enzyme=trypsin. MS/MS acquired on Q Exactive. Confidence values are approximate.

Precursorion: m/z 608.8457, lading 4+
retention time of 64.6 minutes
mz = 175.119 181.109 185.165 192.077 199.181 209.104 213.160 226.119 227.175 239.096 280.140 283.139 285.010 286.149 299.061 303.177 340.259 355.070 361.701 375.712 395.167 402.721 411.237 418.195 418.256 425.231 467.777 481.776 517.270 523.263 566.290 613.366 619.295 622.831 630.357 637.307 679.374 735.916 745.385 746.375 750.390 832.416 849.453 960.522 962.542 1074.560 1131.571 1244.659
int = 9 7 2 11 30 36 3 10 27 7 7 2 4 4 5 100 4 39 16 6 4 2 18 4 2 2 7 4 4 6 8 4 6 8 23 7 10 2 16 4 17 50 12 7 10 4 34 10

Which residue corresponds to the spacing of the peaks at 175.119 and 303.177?
The difference is 128.058, which corresponds to glutamine (Q), residue mass 128.059.

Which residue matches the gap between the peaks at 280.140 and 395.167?
Peak-to-peak difference 115.027; matches aspartate (D), residue mass 115.027.

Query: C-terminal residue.
Arginine (R)

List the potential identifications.
- AHADKNIVIILIGNKSDLVDQR 99%

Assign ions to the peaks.
y1	175.119
a2	181.109
int. IV-28	185.165
int. II-28	199.181
b2	209.104
int. IV	213.160
int. II	227.175
b3	280.140
y2-17	286.149
y2	303.177
int. IIL	340.259
b4	395.167
b8^2	425.231
b9^2	481.776
y4	517.270
b5	523.263
y10^2	566.290
b6-18	619.295
y11^2	622.831
y5	630.357
b6	637.307
y12^2	679.374
y13^2	735.916
y6	745.385
b7	750.390
y7	832.416
b8	849.453
b9	962.542
y9	1074.560
y10	1131.571
y11	1244.659

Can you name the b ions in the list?
b2, b3, b4, b5, b6, b7, b8 and b9.

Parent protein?
Ras-related protein RABA4a (RABA4A, Q9FJN8), residues 117 to 138 (other genes whose proteins hold it: 1).